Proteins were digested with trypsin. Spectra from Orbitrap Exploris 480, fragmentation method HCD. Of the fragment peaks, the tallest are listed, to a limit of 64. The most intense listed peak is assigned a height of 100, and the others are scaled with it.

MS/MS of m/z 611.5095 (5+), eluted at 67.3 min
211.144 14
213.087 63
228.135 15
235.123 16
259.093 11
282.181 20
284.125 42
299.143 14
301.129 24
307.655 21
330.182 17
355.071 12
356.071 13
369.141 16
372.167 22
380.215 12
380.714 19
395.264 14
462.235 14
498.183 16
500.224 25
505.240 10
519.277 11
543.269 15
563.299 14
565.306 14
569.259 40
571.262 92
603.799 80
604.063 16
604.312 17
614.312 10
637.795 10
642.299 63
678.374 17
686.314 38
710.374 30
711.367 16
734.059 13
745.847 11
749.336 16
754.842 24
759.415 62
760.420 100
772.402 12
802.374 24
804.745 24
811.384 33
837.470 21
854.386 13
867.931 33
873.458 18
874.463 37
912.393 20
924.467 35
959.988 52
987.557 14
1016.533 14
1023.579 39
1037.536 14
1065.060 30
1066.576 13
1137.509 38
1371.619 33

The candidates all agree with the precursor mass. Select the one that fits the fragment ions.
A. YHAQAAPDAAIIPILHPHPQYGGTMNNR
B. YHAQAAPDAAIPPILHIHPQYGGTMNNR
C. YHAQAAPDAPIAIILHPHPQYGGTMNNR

Candidate C, YHAQAAPDAPIAIILHPHPQYGGTMNNR. The number of matched b and y ions is 21 for A, 18 for B and 25 for C.

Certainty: 99%
Explained peaks:
ion	m/z
int PI	211.144
int PD	213.087
int API	282.181
int APD	284.125
b2	301.129
b3	372.167
int PIAI	395.264
b4	500.224
a5	543.269
y10(2+)	569.259
b5	571.262
b12(2+)	603.799
y11(2+)	637.795
b6	642.299
y12(2+)	686.314
y19(3+)	710.374
y20(3+)	734.059
y13-18(2+)	745.847
y7	749.336
y13(2+)	754.842
y21(3+)	772.402
y14-18(2+)	802.374
y22(3+)	804.745
y14(2+)	811.384
b8	854.386
y15(2+)	867.931
y8	912.393
y16(2+)	924.467
y17(2+)	959.988
y18(2+)	1016.533
y19(2+)	1065.060
y10	1137.509
y12	1371.619
Looks chimeric with: FSLNPVMTVGR (2+, m/z 610.83): b4 462.235, y5 563.299, y7 759.415, y8 873.458